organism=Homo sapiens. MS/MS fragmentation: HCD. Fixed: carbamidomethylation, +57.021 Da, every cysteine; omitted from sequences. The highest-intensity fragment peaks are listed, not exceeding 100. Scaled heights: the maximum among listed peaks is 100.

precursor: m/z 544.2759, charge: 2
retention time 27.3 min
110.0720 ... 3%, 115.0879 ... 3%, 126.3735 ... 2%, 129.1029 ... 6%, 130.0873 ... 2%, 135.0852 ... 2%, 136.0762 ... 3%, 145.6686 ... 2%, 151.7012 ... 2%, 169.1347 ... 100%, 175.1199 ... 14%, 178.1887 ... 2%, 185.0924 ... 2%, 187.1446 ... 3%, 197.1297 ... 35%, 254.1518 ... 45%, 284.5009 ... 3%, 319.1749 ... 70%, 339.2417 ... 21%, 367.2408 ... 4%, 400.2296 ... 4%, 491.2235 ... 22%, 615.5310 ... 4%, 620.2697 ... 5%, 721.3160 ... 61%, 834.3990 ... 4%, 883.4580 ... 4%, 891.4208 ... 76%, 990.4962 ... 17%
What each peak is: 169.1347 is a2, 175.1199 is y1, 197.1297 is b2, 254.1518 is b3, 319.1749 is y3, 339.2417 is a4, 367.2408 is b4, 491.2235 is y5, 620.2697 is y6, 721.3160 is y7, 834.3990 is y8, 891.4208 is y9, 990.4962 is y10
Top candidate: PVGITEGDGSR
Estimated confidence: 99%
Modified residues: none
Elemental formula: C44H74N14O18
Error: +6.2 ppm
Intensity explained: 91%
Source protein: Arf-GAP with SH3 domain, ANK repeat and PH domain-containing protein 3 (ASAP3, Q8TDY4)
Location: 879-889
Order not shown by the fragments: G7-D8, G9-S10